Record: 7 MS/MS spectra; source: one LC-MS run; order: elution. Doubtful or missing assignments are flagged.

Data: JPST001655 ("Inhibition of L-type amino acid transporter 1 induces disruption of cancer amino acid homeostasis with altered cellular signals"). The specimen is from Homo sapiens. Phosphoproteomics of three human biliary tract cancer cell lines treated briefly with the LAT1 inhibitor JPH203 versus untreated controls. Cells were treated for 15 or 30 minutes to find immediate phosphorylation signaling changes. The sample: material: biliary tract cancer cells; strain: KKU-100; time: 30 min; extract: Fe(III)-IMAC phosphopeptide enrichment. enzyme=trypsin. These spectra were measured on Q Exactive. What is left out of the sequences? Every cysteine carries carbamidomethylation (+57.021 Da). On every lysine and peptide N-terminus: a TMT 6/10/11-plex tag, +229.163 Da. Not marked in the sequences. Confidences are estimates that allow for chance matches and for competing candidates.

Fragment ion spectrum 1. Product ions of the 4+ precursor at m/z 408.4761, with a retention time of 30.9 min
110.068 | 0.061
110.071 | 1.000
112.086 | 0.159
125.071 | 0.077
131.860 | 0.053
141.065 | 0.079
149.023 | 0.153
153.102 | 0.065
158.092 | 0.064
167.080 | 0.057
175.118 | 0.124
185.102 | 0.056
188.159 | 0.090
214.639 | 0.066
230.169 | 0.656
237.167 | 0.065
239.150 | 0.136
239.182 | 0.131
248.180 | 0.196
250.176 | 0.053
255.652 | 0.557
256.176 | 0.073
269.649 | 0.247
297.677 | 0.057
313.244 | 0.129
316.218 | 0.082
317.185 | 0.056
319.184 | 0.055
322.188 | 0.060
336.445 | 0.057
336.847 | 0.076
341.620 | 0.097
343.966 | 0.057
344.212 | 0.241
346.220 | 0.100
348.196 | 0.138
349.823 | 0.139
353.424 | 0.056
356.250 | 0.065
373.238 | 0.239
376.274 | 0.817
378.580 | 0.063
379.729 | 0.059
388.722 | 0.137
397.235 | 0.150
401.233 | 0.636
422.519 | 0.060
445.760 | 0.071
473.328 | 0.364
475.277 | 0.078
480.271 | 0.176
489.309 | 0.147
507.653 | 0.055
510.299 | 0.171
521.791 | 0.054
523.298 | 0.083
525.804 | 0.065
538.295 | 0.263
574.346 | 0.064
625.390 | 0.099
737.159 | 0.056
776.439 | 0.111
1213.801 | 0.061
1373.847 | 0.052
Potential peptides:
* GGGHVRPS[Phospho]TPK (prob. 0.80)
* GGGHVRPST[Phospho]PK (prob. 0.20)
Localization is not certain.
Ion assignments, taking the likeliest candidate:
110.068 | 0.061 [?]
110.071 | 1.000 [H immonium]
112.086 | 0.159 [R-NH3 immonium]
125.071 | 0.077 [?]
131.860 | 0.053 [?]
141.065 | 0.079 [?]
149.023 | 0.153 [?]
153.102 | 0.065 [?]
158.092 | 0.064 [?]
167.080 | 0.057 [?]
175.118 | 0.124 [?]
185.102 | 0.056 [?]
188.159 | 0.090 [?]
214.639 | 0.066 [?]
230.169 | 0.656 [whole tag]
237.167 | 0.065 [y2²⁺]
239.150 | 0.136 [?]
239.182 | 0.131 [?]
248.180 | 0.196 [?]
250.176 | 0.053 [?]
255.652 | 0.557 [?]
256.176 | 0.073 [internal VR]
269.649 | 0.247 [b4²⁺]
297.677 | 0.057 [?]
313.244 | 0.129 [?]
316.218 | 0.082 [a2]
317.185 | 0.056 [?]
319.184 | 0.055 [b5²⁺]
322.188 | 0.060 [?]
336.445 | 0.057 [?]
336.847 | 0.076 [?]
341.620 | 0.097 [?]
343.966 | 0.057 [?]
344.212 | 0.241 [b2]
346.220 | 0.100 [?]
348.196 | 0.138 [?]
349.823 | 0.139 [?]
353.424 | 0.056 [?]
356.250 | 0.065 [?]
373.238 | 0.239 [a3]
376.274 | 0.817 [y1]
378.580 | 0.063 [?]
379.729 | 0.059 [?]
388.722 | 0.137 [b6-NH3²⁺]
397.235 | 0.150 [b6²⁺]
401.233 | 0.636 [b3]
422.519 | 0.060 [?]
445.760 | 0.071 [b7²⁺]
473.328 | 0.364 [y2]
475.277 | 0.078 [?]
480.271 | 0.176 [b8-H3PO4²⁺]
489.309 | 0.147 [?]
507.653 | 0.055 [?]
510.299 | 0.171 [a4]
521.791 | 0.054 [?]
523.298 | 0.083 [?]
525.804 | 0.065 [?]
538.295 | 0.263 [b4]
574.346 | 0.064 [?]
625.390 | 0.099 [?]
737.159 | 0.056 [?]
776.439 | 0.111 [b6-NH3]
1213.801 | 0.061 [?]
1373.847 | 0.052 [?]

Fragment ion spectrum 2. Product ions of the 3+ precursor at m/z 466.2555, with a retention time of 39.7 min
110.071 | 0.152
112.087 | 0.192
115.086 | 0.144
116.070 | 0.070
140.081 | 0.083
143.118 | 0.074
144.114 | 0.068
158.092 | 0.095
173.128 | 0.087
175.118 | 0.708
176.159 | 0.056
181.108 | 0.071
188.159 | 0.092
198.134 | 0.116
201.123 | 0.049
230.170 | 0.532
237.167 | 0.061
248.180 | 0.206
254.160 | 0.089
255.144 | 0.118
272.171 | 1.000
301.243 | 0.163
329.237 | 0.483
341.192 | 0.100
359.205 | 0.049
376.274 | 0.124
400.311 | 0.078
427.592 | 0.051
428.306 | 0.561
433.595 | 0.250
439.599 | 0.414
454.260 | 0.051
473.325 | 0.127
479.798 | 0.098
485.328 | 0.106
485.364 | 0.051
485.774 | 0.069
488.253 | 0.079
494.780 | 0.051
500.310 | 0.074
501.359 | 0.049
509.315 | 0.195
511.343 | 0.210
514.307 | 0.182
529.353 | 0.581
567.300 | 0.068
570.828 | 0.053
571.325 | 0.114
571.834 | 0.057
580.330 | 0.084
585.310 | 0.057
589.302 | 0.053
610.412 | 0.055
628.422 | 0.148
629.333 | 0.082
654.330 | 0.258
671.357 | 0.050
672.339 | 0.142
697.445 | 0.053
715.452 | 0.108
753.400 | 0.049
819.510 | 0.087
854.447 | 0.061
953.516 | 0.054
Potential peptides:
* VVTVSSRS[Phospho]PR (prob. 0.95)
Monoisotopic mass: 1395.7438 Da | Precursor mass error: +0.6 ppm | Bonds covered: 8 of 9
Ion assignments:
110.071 | 0.152 [?]
112.087 | 0.192 [R-NH3 immonium]
115.086 | 0.144 [?]
116.070 | 0.070 [?]
140.081 | 0.083 [?]
143.118 | 0.074 [?]
144.114 | 0.068 [?]
158.092 | 0.095 [y1-NH3]
173.128 | 0.087 [internal VT-CO]
175.118 | 0.708 [y1]
176.159 | 0.056 [?]
181.108 | 0.071 [?]
188.159 | 0.092 [?]
198.134 | 0.116 [?]
201.123 | 0.049 [internal VT]
230.170 | 0.532 [whole tag]
237.167 | 0.061 [?]
248.180 | 0.206 [?]
254.160 | 0.089 [y2-H2O]
255.144 | 0.118 [y2-NH3]
272.171 | 1.000 [y2]
301.243 | 0.163 [a1]
329.237 | 0.483 [b1]
341.192 | 0.100 [y3-H3PO4]
359.205 | 0.049 [?]
376.274 | 0.124 [?]
400.311 | 0.078 [a2]
427.592 | 0.051 [?]
428.306 | 0.561 [b2]
433.595 | 0.250 [p-H3PO4³⁺]
439.599 | 0.414 [?]
454.260 | 0.051 [?]
473.325 | 0.127 [?]
479.798 | 0.098 [b7²⁺]
485.328 | 0.106 [?]
485.364 | 0.051 [?]
485.774 | 0.069 [y9-H3PO4²⁺]
488.253 | 0.079 [?]
494.780 | 0.051 [?]
500.310 | 0.074 [?]
501.359 | 0.049 [a3]
509.315 | 0.195 [?]
511.343 | 0.210 [b3-H2O]
514.307 | 0.182 [b8-H3PO4²⁺]
529.353 | 0.581 [b3]
567.300 | 0.068 [?]
570.828 | 0.053 [?]
571.325 | 0.114 [?]
571.834 | 0.057 [?]
580.330 | 0.084 [?]
585.310 | 0.057 [?]
589.302 | 0.053 [?]
610.412 | 0.055 [b4-H2O]
628.422 | 0.148 [b4]
629.333 | 0.082 [?]
654.330 | 0.258 [?]
671.357 | 0.050 [y6-H3PO4]
672.339 | 0.142 [?]
697.445 | 0.053 [b5-H2O]
715.452 | 0.108 [b5]
753.400 | 0.049 [?]
819.510 | 0.087 [?]
854.447 | 0.061 [?]
953.516 | 0.054 [?]

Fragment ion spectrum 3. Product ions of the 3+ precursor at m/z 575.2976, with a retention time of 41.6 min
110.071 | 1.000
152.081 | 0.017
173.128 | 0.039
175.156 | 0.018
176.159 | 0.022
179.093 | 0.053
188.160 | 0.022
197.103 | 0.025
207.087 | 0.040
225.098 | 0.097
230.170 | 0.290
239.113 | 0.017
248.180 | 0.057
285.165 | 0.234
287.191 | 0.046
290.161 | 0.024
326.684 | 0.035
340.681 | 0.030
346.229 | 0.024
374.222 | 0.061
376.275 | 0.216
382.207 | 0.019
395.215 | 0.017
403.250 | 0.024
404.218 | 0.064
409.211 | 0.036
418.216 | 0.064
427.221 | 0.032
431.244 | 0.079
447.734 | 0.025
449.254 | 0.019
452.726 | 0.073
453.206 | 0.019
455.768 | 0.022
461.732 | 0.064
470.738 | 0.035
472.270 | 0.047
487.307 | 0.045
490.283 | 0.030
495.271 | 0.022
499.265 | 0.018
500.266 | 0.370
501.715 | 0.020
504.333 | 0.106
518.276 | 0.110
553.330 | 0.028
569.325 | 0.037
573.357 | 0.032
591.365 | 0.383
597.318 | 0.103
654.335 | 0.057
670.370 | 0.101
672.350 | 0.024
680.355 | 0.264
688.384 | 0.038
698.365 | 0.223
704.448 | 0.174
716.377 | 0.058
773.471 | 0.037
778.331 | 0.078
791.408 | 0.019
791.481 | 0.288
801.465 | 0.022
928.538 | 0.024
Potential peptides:
* GSGS[Phospho]PTHSLSQK (prob. 0.98)
Monoisotopic mass: 1722.8708 Da | Precursor mass error: +0.1 ppm | Bonds covered: 9 of 11
Ion assignments:
110.071 | 1.000 [H immonium]
152.081 | 0.017 [?]
173.128 | 0.039 [?]
175.156 | 0.018 [?]
176.159 | 0.022 [?]
179.093 | 0.053 [?]
188.160 | 0.022 [?]
197.103 | 0.025 [internal HS-CO]
207.087 | 0.040 [internal HS-H2O]
225.098 | 0.097 [internal HS]
230.170 | 0.290 [whole tag]
239.113 | 0.017 [internal TH]
248.180 | 0.057 [?]
285.165 | 0.234 [?]
287.191 | 0.046 [b1]
290.161 | 0.024 [?]
326.684 | 0.035 [?]
340.681 | 0.030 [?]
346.229 | 0.024 [a2]
374.222 | 0.061 [b2]
376.275 | 0.216 [y1]
382.207 | 0.019 [?]
395.215 | 0.017 [?]
403.250 | 0.024 [a3]
404.218 | 0.064 [?]
409.211 | 0.036 [?]
418.216 | 0.064 [b7-H3PO4²⁺]
427.221 | 0.032 [?]
431.244 | 0.079 [b3]
447.734 | 0.025 [?]
449.254 | 0.019 [?]
452.726 | 0.073 [?]
453.206 | 0.019 [?]
455.768 | 0.022 [y6-H2O²⁺]
461.732 | 0.064 [b8-H3PO4²⁺]
470.738 | 0.035 [?]
472.270 | 0.047 [?]
487.307 | 0.045 [y2-NH3]
490.283 | 0.030 [?]
495.271 | 0.022 [?]
499.265 | 0.018 [?]
500.266 | 0.370 [b4-H3PO4]
501.715 | 0.020 [b8-H2O²⁺]
504.333 | 0.106 [y2]
518.276 | 0.110 [b9-H3PO4²⁺]
553.330 | 0.028 [?]
569.325 | 0.037 [?]
573.357 | 0.032 [y3-H2O]
591.365 | 0.383 [y3]
597.318 | 0.103 [b5-H3PO4]
654.335 | 0.057 [?]
670.370 | 0.101 [?]
672.350 | 0.024 [?]
680.355 | 0.264 [?]
688.384 | 0.038 [?]
698.365 | 0.223 [b6-H3PO4]
704.448 | 0.174 [y4]
716.377 | 0.058 [?]
773.471 | 0.037 [y5-H2O]
778.331 | 0.078 [b6-H2O]
791.408 | 0.019 [?]
791.481 | 0.288 [y5]
801.465 | 0.022 [?]
928.538 | 0.024 [y6]

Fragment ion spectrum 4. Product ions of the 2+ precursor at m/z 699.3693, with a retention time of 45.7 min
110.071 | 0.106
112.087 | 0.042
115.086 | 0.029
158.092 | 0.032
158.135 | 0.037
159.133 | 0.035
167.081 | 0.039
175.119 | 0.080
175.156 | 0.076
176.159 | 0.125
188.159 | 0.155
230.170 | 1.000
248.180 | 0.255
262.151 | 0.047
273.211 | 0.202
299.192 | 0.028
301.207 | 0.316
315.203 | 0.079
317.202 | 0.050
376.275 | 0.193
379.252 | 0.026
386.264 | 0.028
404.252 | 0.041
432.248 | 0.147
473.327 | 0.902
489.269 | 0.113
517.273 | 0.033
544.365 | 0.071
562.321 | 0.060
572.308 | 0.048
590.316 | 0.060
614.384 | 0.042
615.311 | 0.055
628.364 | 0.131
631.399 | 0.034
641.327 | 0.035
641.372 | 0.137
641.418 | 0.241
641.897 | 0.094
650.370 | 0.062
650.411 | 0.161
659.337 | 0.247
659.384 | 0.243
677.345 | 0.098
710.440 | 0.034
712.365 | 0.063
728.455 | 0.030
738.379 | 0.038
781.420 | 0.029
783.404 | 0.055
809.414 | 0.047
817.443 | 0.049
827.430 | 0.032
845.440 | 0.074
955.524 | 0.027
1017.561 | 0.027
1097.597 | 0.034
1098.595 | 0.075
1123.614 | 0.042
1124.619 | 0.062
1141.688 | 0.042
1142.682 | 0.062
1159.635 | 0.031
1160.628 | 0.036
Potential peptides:
* AMGTS[Phospho]PAPK (prob. 0.90)
* AMGT[Phospho]SPAPK (prob. 0.05)
Localization is not certain.
Monoisotopic mass: 1396.7191 Da | Precursor mass error: +3.5 ppm | Bonds covered: 8 of 8
Ion assignments, taking the likeliest candidate:
110.071 | 0.106 [?]
112.087 | 0.042 [?]
115.086 | 0.029 [?]
158.092 | 0.032 [?]
158.135 | 0.037 [?]
159.133 | 0.035 [?]
167.081 | 0.039 [?]
175.119 | 0.080 [?]
175.156 | 0.076 [?]
176.159 | 0.125 [?]
188.159 | 0.155 [?]
230.170 | 1.000 [whole tag]
248.180 | 0.255 [?]
262.151 | 0.047 [?]
273.211 | 0.202 [a1]
299.192 | 0.028 [?]
301.207 | 0.316 [b1]
315.203 | 0.079 [?]
317.202 | 0.050 [?]
376.275 | 0.193 [y1]
379.252 | 0.026 [?]
386.264 | 0.028 [?]
404.252 | 0.041 [a2]
432.248 | 0.147 [b2]
473.327 | 0.902 [y2]
489.269 | 0.113 [b3]
517.273 | 0.033 [?]
544.365 | 0.071 [y3]
562.321 | 0.060 [a4]
572.308 | 0.048 [b4-H2O]
590.316 | 0.060 [b4]
614.384 | 0.042 [?]
615.311 | 0.055 [?]
628.364 | 0.131 [?]
631.399 | 0.034 [?]
641.327 | 0.035 [?]
641.372 | 0.137 [?]
641.418 | 0.241 [y4]
641.897 | 0.094 [?]
650.370 | 0.062 [?]
650.411 | 0.161 [?]
659.337 | 0.247 [b5-H3PO4]
659.384 | 0.243 [?]
677.345 | 0.098 [?]
710.440 | 0.034 [y5-H3PO4]
712.365 | 0.063 [?]
728.455 | 0.030 [?]
738.379 | 0.038 [?]
781.420 | 0.029 [?]
783.404 | 0.055 [?]
809.414 | 0.047 [?]
817.443 | 0.049 [?]
827.430 | 0.032 [b7-H3PO4]
845.440 | 0.074 [?]
955.524 | 0.027 [?]
1017.561 | 0.027 [?]
1097.597 | 0.034 [?]
1098.595 | 0.075 [?]
1123.614 | 0.042 [?]
1124.619 | 0.062 [?]
1141.688 | 0.042 [?]
1142.682 | 0.062 [?]
1159.635 | 0.031 [?]
1160.628 | 0.036 [?]

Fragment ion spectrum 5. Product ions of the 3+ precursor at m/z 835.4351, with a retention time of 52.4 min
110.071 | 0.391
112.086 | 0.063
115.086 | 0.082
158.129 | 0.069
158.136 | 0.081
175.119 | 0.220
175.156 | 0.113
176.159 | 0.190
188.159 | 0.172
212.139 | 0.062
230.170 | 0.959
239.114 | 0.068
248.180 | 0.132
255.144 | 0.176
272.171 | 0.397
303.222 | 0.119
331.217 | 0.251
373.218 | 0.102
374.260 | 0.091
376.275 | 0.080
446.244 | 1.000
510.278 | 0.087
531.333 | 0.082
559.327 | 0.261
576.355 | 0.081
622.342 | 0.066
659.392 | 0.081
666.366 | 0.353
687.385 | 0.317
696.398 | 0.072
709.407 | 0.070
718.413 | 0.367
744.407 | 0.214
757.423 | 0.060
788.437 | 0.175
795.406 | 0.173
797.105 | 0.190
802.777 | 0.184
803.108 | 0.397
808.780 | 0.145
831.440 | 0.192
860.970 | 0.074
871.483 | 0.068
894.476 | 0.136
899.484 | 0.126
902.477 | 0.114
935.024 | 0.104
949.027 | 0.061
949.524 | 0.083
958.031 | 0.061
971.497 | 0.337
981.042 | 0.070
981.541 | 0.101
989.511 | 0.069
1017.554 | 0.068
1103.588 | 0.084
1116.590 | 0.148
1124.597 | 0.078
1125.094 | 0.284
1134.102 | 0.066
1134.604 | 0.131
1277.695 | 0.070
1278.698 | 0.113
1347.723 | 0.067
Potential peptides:
* TDLQGSAS[Phospho]PSKVEGVHTPR (prob. 0.75)
* TDLQGSASPS[Phospho]KVEGVHTPR (prob. 0.20)
Localization is not certain.
Ion assignments, taking the likeliest candidate:
110.071 | 0.391 [H immonium]
112.086 | 0.063 [R-NH3 immonium]
115.086 | 0.082 [?]
158.129 | 0.069 [?]
158.136 | 0.081 [?]
175.119 | 0.220 [y1]
175.156 | 0.113 [?]
176.159 | 0.190 [?]
188.159 | 0.172 [?]
212.139 | 0.062 [?]
230.170 | 0.959 [whole tag]
239.114 | 0.068 [internal HT]
248.180 | 0.132 [?]
255.144 | 0.176 [y2-NH3]
272.171 | 0.397 [y2]
303.222 | 0.119 [a1]
331.217 | 0.251 [b1]
373.218 | 0.102 [y3]
374.260 | 0.091 [?]
376.275 | 0.080 [?]
446.244 | 1.000 [b2]
510.278 | 0.087 [y4]
531.333 | 0.082 [a3]
559.327 | 0.261 [b3]
576.355 | 0.081 [?]
622.342 | 0.066 [?]
659.392 | 0.081 [a4]
666.366 | 0.353 [y6]
687.385 | 0.317 [b4]
696.398 | 0.072 [?]
709.407 | 0.070 [y11-H2O²⁺]
718.413 | 0.367 [y11²⁺]
744.407 | 0.214 [b5]
757.423 | 0.060 [?]
788.437 | 0.175 [y13-H3PO4²⁺]
795.406 | 0.173 [y7]
797.105 | 0.190 [?]
802.777 | 0.184 [p-H3PO4³⁺]
803.108 | 0.397 [p-H3PO4³⁺ iso1]
808.780 | 0.145 [?]
831.440 | 0.192 [b6]
860.970 | 0.074 [?]
871.483 | 0.068 [?]
894.476 | 0.136 [y8]
899.484 | 0.126 [b14-H3PO4²⁺]
902.477 | 0.114 [b7]
935.024 | 0.104 [?]
949.027 | 0.061 [b15-H3PO4²⁺]
949.524 | 0.083 [b15-H3PO4²⁺ iso1]
958.031 | 0.061 [?]
971.497 | 0.337 [b8-H3PO4]
981.042 | 0.070 [y17-H3PO4²⁺]
981.541 | 0.101 [y17-H3PO4²⁺ iso1]
989.511 | 0.069 [?]
1017.554 | 0.068 [b16-H3PO4²⁺]
1103.588 | 0.084 [?]
1116.590 | 0.148 [?]
1124.597 | 0.078 [?]
1125.094 | 0.284 [?]
1134.102 | 0.066 [?]
1134.604 | 0.131 [?]
1277.695 | 0.070 [?]
1278.698 | 0.113 [?]
1347.723 | 0.067 [?]

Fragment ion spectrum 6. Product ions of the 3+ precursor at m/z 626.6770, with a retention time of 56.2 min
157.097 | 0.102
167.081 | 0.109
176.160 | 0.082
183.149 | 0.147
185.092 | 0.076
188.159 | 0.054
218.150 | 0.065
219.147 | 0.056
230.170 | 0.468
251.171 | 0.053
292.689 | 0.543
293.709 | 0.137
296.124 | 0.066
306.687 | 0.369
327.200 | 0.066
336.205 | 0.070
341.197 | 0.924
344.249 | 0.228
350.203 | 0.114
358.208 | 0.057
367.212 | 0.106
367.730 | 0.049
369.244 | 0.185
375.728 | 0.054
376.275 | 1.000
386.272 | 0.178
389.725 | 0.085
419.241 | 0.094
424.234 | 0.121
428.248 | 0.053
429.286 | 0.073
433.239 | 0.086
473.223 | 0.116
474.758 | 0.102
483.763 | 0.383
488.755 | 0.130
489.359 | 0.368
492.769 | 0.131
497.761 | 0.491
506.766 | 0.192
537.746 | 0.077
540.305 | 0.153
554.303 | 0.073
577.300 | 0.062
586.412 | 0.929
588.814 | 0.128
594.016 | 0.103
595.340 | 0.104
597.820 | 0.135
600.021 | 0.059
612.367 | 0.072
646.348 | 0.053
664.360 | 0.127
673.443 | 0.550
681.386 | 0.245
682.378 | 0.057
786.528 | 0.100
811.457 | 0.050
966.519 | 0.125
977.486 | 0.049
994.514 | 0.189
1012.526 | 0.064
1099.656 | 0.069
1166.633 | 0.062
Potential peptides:
* RPES[Phospho]PSEISPIK (prob. 0.99)
Monoisotopic mass: 1877.0065 Da | Precursor mass error: +1.4 ppm | Bonds covered: 8 of 11
Ion assignments:
157.097 | 0.102 [internal PS-CO]
167.081 | 0.109 [internal PS-H2O]
176.160 | 0.082 [?]
183.149 | 0.147 [?]
185.092 | 0.076 [internal PS]
188.159 | 0.054 [?]
218.150 | 0.065 [?]
219.147 | 0.056 [?]
230.170 | 0.468 [whole tag]
251.171 | 0.053 [?]
292.689 | 0.543 [?]
293.709 | 0.137 [y3²⁺]
296.124 | 0.066 [?]
306.687 | 0.369 [b3²⁺]
327.200 | 0.066 [?]
336.205 | 0.070 [?]
341.197 | 0.924 [b4-H3PO4²⁺]
344.249 | 0.228 [?]
350.203 | 0.114 [?]
358.208 | 0.057 [?]
367.212 | 0.106 [?]
367.730 | 0.049 [?]
369.244 | 0.185 [?]
375.728 | 0.054 [?]
376.275 | 1.000 [y1]
386.272 | 0.178 [b1]
389.725 | 0.085 [b5-H3PO4²⁺]
419.241 | 0.094 [?]
424.234 | 0.121 [?]
428.248 | 0.053 [?]
429.286 | 0.073 [?]
433.239 | 0.086 [b6-H3PO4²⁺]
473.223 | 0.116 [b6-H2O²⁺]
474.758 | 0.102 [?]
483.763 | 0.383 [?]
488.755 | 0.130 [?]
489.359 | 0.368 [y2]
492.769 | 0.131 [?]
497.761 | 0.491 [b7-H3PO4²⁺]
506.766 | 0.192 [?]
537.746 | 0.077 [b7-H2O²⁺]
540.305 | 0.153 [?]
554.303 | 0.073 [b8-H3PO4²⁺]
577.300 | 0.062 [?]
586.412 | 0.929 [y3]
588.814 | 0.128 [?]
594.016 | 0.103 [p-H3PO4³⁺]
595.340 | 0.104 [b3-NH3]
597.820 | 0.135 [b9-H3PO4²⁺]
600.021 | 0.059 [?]
612.367 | 0.072 [b3]
646.348 | 0.053 [b10-H3PO4²⁺]
664.360 | 0.127 [?]
673.443 | 0.550 [y4]
681.386 | 0.245 [b4-H3PO4]
682.378 | 0.057 [?]
786.528 | 0.100 [y5]
811.457 | 0.050 [?]
966.519 | 0.125 [?]
977.486 | 0.049 [?]
994.514 | 0.189 [b7-H3PO4]
1012.526 | 0.064 [?]
1099.656 | 0.069 [y8]
1166.633 | 0.062 [?]

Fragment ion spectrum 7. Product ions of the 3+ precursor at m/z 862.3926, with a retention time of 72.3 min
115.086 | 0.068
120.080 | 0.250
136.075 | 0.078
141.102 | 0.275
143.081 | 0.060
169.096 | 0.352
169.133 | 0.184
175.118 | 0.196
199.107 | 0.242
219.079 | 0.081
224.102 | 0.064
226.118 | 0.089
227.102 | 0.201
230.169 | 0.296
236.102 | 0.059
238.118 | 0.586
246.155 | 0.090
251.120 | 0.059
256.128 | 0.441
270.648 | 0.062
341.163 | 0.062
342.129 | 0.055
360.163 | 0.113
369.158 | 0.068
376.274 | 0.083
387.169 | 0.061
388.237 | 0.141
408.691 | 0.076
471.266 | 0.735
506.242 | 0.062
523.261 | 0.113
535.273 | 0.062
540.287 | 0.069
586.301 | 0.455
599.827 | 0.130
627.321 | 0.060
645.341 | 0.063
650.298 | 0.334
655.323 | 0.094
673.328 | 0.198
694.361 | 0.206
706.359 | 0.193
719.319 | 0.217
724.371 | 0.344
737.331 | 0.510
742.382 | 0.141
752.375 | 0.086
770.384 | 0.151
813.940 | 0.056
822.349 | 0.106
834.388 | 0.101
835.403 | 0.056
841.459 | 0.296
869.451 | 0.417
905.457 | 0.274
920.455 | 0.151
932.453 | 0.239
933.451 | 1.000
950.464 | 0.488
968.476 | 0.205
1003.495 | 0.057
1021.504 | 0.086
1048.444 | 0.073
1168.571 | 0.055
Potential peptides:
* SAM[Oxidation]DSPVPASMFAPEPSS[Phospho]PGAAR (prob. 0.95)
Monoisotopic mass: 2584.1542 Da | Precursor mass error: +0.7 ppm | Bonds covered: 11 of 22
Ion assignments:
115.086 | 0.068 [internal AA-CO]
120.080 | 0.250 [F immonium]
136.075 | 0.078 [?]
141.102 | 0.275 [internal PA-CO]
143.081 | 0.060 [internal AA]
169.096 | 0.352 [internal PA]
169.133 | 0.184 [?]
175.118 | 0.196 [y1]
199.107 | 0.242 [internal PE-CO]
219.079 | 0.081 [internal AM[Oxidation]]
224.102 | 0.064 [?]
226.118 | 0.089 [internal PGA]
227.102 | 0.201 [internal PE]
230.169 | 0.296 [whole tag]
236.102 | 0.059 [?]
238.118 | 0.586 [internal PAS-H2O]
246.155 | 0.090 [y2]
251.120 | 0.059 [?]
256.128 | 0.441 [internal PAS]
270.648 | 0.062 [y6-H3PO4²⁺]
341.163 | 0.062 [?]
342.129 | 0.055 [?]
360.163 | 0.113 [?]
369.158 | 0.068 [?]
376.274 | 0.083 [?]
387.169 | 0.061 [internal PASM]
388.237 | 0.141 [b2]
408.691 | 0.076 [?]
471.266 | 0.735 [y5]
506.242 | 0.062 [?]
523.261 | 0.113 [?]
535.273 | 0.062 [b3]
540.287 | 0.069 [y6-H3PO4]
586.301 | 0.455 [b4-CH4SO]
599.827 | 0.130 [?]
627.321 | 0.060 [y7-H3PO4]
645.341 | 0.063 [?]
650.298 | 0.334 [b4]
655.323 | 0.094 [?]
673.328 | 0.198 [b5-CH4SO]
694.361 | 0.206 [?]
706.359 | 0.193 [?]
719.319 | 0.217 [b5-H2O]
724.371 | 0.344 [y8-H3PO4]
737.331 | 0.510 [b5]
742.382 | 0.141 [?]
752.375 | 0.086 [?]
770.384 | 0.151 [b6-CH4SO]
813.940 | 0.056 [?]
822.349 | 0.106 [y8]
834.388 | 0.101 [b6]
835.403 | 0.056 [?]
841.459 | 0.296 [?]
869.451 | 0.417 [b7-CH4SO]
905.457 | 0.274 [a7]
920.455 | 0.151 [?]
932.453 | 0.239 [?]
933.451 | 1.000 [b7]
950.464 | 0.488 [y10-H3PO4]
968.476 | 0.205 [?]
1003.495 | 0.057 [?]
1021.504 | 0.086 [y11-H3PO4]
1048.444 | 0.073 [y10]
1168.571 | 0.055 [y12-H3PO4]